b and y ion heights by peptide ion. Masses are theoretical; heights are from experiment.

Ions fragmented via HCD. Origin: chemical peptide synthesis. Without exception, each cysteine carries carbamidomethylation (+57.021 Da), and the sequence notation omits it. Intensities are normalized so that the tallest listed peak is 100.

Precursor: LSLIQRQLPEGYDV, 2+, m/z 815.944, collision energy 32
118.086 [8] [y1]
201.123 [13] [b2]
233.113 [31] [y2]
314.207 [7] [b3]
396.177 [3] [y3]
420.259 [5] [b7++]
679.293 [59] [y6]
711.451 [11] [b6]
839.510 [30] [b7]
952.594 [100] [b8]
1076.537 [10] [y9]
1178.689 [13] [b10]
1204.596 [13] [y10]
1235.711 [18] [b11]
1317.680 [13] [y11]

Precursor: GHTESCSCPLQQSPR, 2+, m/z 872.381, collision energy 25
195.088 [100] [b2]
272.172 [41] [y2]
296.135 [71] [b3]
359.204 [38] [y3]
425.178 [55] [b4]
487.262 [31] [y4]
512.210 [27] [b5]
615.321 [27] [y5]
672.241 [27] [b6]
759.273 [20] [b7]
775.340 [28] [y13++]
825.458 [97] [y7]
843.870 [24] [y14++]
919.303 [61] [b8]
985.488 [40] [y8]
1072.520 [40] [y9]
1129.440 [27] [b10]
1232.551 [36] [y10]
1257.499 [28] [b11]
1319.583 [62] [y11]
1385.557 [23] [b12]
1448.626 [82] [y12]
1472.589 [29] [b13]
1549.673 [86] [y13]

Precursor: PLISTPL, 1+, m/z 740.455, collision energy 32
132.102 [1] [y1]
211.144 [100] [b2]
229.155 [48] [y2]
324.228 [50] [b3]
330.202 [9] [y3]
411.260 [15] [b4]
512.308 [18] [b5]
609.361 [2] [b6]

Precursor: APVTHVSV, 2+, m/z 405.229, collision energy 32
118.086 [31] [y1]
169.097 [38] [b2]
205.118 [93] [y2]
253.640 [3] [b5++]
303.174 [3] [b6++]
304.187 [7] [y3]
369.213 [2] [b4]
369.711 [100] [y7++]
441.246 [28] [y4]
506.272 [29] [b5]
542.293 [48] [y5]
605.341 [10] [b6]
641.362 [44] [y6]
692.373 [3] [b7]
738.414 [20] [y7]

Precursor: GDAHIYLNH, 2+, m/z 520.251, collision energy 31
156.077 [100] [y1]
173.056 [6] [b2]
244.093 [2] [b3]
270.120 [34] [y2]
381.152 [69] [b4]
383.204 [14] [y3]
398.709 [37] [y6++]
434.227 [28] [y7++]
491.741 [4] [y8++]
494.236 [48] [b5]
546.267 [44] [y4]
657.299 [30] [b6]
659.351 [36] [y5]
770.383 [18] [b7]
796.410 [7] [y6]
884.426 [15] [b8]

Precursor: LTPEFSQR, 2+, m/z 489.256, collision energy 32
175.119 [6] [y1]
215.139 [16] [b2]
303.178 [2] [y2]
382.190 [100] [y6++]
390.210 [12] [y3]
432.714 [3] [y7++]
537.278 [69] [y4]
666.321 [46] [y5]
763.373 [80] [y6]
864.421 [2] [y7]

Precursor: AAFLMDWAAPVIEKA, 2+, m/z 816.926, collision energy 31
143.081 [4] [b2]
218.150 [21] [y2]
290.150 [100] [b3]
347.193 [19] [y3]
403.234 [26] [b4]
460.277 [18] [y4]
534.274 [9] [b5]
559.345 [4] [y5]
649.301 [5] [b6]
656.398 [78] [y6]
727.435 [49] [y7]
798.472 [44] [y8]
835.381 [11] [b7]
906.418 [9] [b8]
977.455 [9] [b9]
984.551 [37] [y9]
1099.578 [51] [y10]
1230.619 [50] [y11]
1343.703 [8] [y12]

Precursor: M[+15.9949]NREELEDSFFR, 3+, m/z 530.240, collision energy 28
175.119 [9] [y1]
235.132 [2] [y3++]
274.118 [4] [b4++]
278.648 [4] [y4++]
322.187 [24] [y2]
338.640 [30] [b5++]
395.182 [13] [b6++]
418.187 [2] [b3]
457.224 [2] [y7++]
459.703 [8] [b7++]
469.256 [26] [y3]
517.216 [6] [b8++]
547.229 [7] [b4]
556.288 [52] [y4]
664.318 [4] [y10++]
671.315 [100] [y5]
676.272 [77] [b5]
721.339 [7] [y11++]
789.356 [37] [b6]
800.357 [56] [y6]
913.441 [9] [y7]
918.399 [8] [b7]
1033.426 [3] [b8]

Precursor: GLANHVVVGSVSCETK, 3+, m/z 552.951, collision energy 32
147.113 [7] [y1]
171.113 [13] [b2]
242.150 [2] [b3]
248.160 [16] [y2]
296.664 [2] [b6++]
312.637 [3] [y5++]
346.198 [4] [b7++]
362.171 [6] [y6++]
377.203 [7] [y3]
395.732 [1] [b8++]
467.759 [1] [b10++]
493.252 [10] [b5]
537.234 [17] [y4]
592.320 [38] [b6]
624.266 [100] [y5]
651.330 [4] [y12++]
691.389 [56] [b7]
705.346 [3] [b14++]
708.351 [2] [y13++]
723.334 [22] [y6]
743.870 [8] [y14++]
790.457 [14] [b8]
810.366 [18] [y7]
847.478 [7] [b9]
867.388 [62] [y8]
934.510 [9] [b10]
966.456 [20] [y9]
1065.525 [10] [y10]
1164.593 [4] [y11]

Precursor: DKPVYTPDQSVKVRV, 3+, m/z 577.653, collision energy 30
244.129 [27] [b2]
274.187 [4] [y2]
344.229 [2] [y6++]
373.256 [4] [y3]
408.259 [10] [y7++]
440.250 [2] [b4]
465.772 [1] [y8++]
501.351 [9] [y4]
514.298 [45] [y9++]
564.822 [22] [y10++]
600.419 [4] [y5]
603.314 [2] [b5]
646.354 [50] [y11++]
695.888 [18] [y12++]
704.361 [2] [b6]
744.414 [100] [y13++]
815.510 [5] [y7]
916.441 [2] [b8]
930.537 [2] [y8]
1027.589 [26] [y9]
1128.637 [6] [y10]
1291.700 [8] [y11]